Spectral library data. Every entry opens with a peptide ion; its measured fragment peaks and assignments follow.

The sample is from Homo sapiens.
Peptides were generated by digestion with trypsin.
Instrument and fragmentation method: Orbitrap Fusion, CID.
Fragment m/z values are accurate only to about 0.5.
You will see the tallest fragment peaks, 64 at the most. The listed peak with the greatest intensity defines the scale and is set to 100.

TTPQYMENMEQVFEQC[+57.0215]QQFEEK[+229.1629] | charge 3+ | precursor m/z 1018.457
376.21[43] [y1]
505.22[49] [y2]
634.23[42] [y3]
635.33[26]
726.51[22]
727.58[29]
781.34[58] [y4]
792.19[24]
793.19[27]
801.38[100] [y10 2+]
802.31[23]
821.33[25]
837.70[25]
851.05[44] [y11 2+]
891.41[24] [y5-H2O]
909.53[34] [y5]
915.08[48] [y12 2+]
916.21[22]
965.35[27] [b8]
973.66[22]
979.85[27] [y13 2+]
986.47[39]
1001.41[24]
1003.32[23]
1006.68[25]
1009.64[25]
1035.82[32]
1037.49[28] [y6]
1096.43[23] [b9]
1097.43[23]
1101.09[23]
1102.12[40] [y15 2+]
1136.69[26]
1137.59[46]
1138.58[24]
1142.91[25]
1144.21[24]
1151.38[23]
1158.32[24]
1166.67[33] [y16 2+]
1180.68[23]
1192.09[33]
1197.46[38] [y7]
1210.87[62] [b19 2+]
1219.26[27]
1222.59[26]
1225.44[33] [b10]
1226.51[26] [b10 isotope]
1232.60[24]
1275.76[29]
1314.22[24]
1325.35[22]
1326.61[23]
1335.31[22]
1340.14[42]
1353.39[31] [b11]
1354.31[31] [b11 isotope]
1435.36[23]
1452.55[48] [b12]
1453.52[53] [b12 isotope]
1454.55[31] [y9]
1582.77[26]
1599.77[32]
1600.74[30]
ID confidence: 99%

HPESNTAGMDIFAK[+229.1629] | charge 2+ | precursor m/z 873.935
345.09[3]
346.11[11] [b3-H2O]
376.25[5] [y1]
447.17[4] [y2]
463.28[9] [b9 2+]
547.31[3] [b5-H2O]
594.40[6] [y3]
632.01[3]
678.15[3]
707.44[9] [y4]
736.39[8]
767.85[41]
796.09[4]
796.97[3]
805.35[24] [y13 2+ or y5-NH3]
806.30[3]
822.30[5] [y5]
835.17[3]
841.29[4]
851.90[4]
855.95[10]
856.94[3]
858.13[5]
864.91[100] [parent-H2O 2+]
866.04[3]
879.09[3]
893.77[3]
906.44[4]
909.51[3]
912.57[6]
916.91[3]
925.28[3] [b9]
927.33[4]
936.16[3]
944.13[3]
945.06[3]
953.44[3] [y6]
1010.52[7] [y7]
1011.54[5] [y7 isotope]
1022.34[6] [b10-H2O]
1023.55[3]
1040.28[3] [b10]
1069.54[4]
1081.43[7] [y8]
1098.51[4]
1100.37[3]
1102.24[3]
1142.96[4]
1151.99[3]
1153.49[3] [b11]
1182.54[4] [y9]
1200.62[4]
1231.59[4]
1234.88[4]
1284.55[10]
1296.78[6] [y10]
1353.55[3] [b13-H2O]
1371.51[3] [b13]
1383.62[17] [y11]
1402.55[3]
1494.53[4]
1512.67[24] [y12]
1513.78[4] [y12 isotope]
1591.66[3]
ID confidence: 99%

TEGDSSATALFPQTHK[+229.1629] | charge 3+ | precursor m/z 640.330
231.06[26] [b2]
329.26[24]
376.23[38] [y1]
378.37[17]
402.94[22]
420.30[38] [y5 2+]
428.21[58]
446.22[17]
459.19[18]
463.25[19]
493.94[32] [y6 2+]
505.39[23]
507.17[19]
513.01[17]
514.09[24]
549.01[21]
550.28[79] [y7 2+]
551.41[25]
552.56[18]
556.36[18]
564.34[31]
570.63[18]
574.23[18]
585.70[24]
586.61[20]
606.72[18]
608.39[24]
610.58[18]
612.75[29]
619.05[67]
619.82[43]
621.88[24]
628.21[100]
629.27[27]
631.24[41]
633.20[25]
634.32[75] [parent-H2O 3+]
660.22[18]
662.55[21]
666.33[21]
671.66[31] [y10 2+]
675.00[26]
676.14[77]
677.04[26]
684.81[39]
685.69[26]
707.39[22]
715.48[24] [y11 2+]
716.57[18]
728.38[25]
729.26[22]
732.25[21]
745.64[17]
758.93[56] [y12 2+]
763.14[27]
764.19[21]
771.91[29]
781.43[19]
794.59[17]
816.22[23]
839.33[24] [y5]
844.76[76] [y14 2+]
845.49[57]
933.24[18]
ID confidence: 99%